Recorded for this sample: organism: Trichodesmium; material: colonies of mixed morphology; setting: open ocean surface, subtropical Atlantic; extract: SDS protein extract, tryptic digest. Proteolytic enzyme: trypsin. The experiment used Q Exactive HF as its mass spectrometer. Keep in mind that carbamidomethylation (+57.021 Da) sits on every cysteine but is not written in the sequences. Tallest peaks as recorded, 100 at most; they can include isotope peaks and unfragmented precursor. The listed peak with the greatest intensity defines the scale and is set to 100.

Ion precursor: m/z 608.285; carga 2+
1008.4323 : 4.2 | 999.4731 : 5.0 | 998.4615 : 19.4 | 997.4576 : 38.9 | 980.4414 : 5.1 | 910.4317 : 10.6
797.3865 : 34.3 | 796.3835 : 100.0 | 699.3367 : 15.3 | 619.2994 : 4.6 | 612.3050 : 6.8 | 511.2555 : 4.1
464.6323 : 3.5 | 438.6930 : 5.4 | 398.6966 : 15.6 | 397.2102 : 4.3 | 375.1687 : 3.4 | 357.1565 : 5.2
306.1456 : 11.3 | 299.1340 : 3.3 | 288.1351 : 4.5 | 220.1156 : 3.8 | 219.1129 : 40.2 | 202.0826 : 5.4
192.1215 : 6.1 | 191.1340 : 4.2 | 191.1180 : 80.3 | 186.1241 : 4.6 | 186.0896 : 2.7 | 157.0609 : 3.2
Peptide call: AFSNPSTNSYK - very strong, 99%
Modifications: none; Formula: C53H78N14O19; Intensity explained: 91%; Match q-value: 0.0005; Measured neutral mass: 1214.555 Da; Peptide ends: one end was not made by the enzyme
What each peak is: a2 at 191.1180, a2 isotope at 192.1215, int(SN) at 202.0826, b2 at 219.1129, b2 isotope at 220.1156, b3-H2O at 288.1351, int(SNP) at 299.1340, b3 at 306.1456, y3 at 397.2102, y7++ at 398.6966, y4 at 511.2555, y5 at 612.3050, y6 at 699.3367, y7 at 796.3835, y7 isotope at 797.3865, y8 at 910.4317, y9-NH3 at 980.4414, y9 at 997.4576, y9 isotope at 998.4615, y9 2nd isotope at 999.4731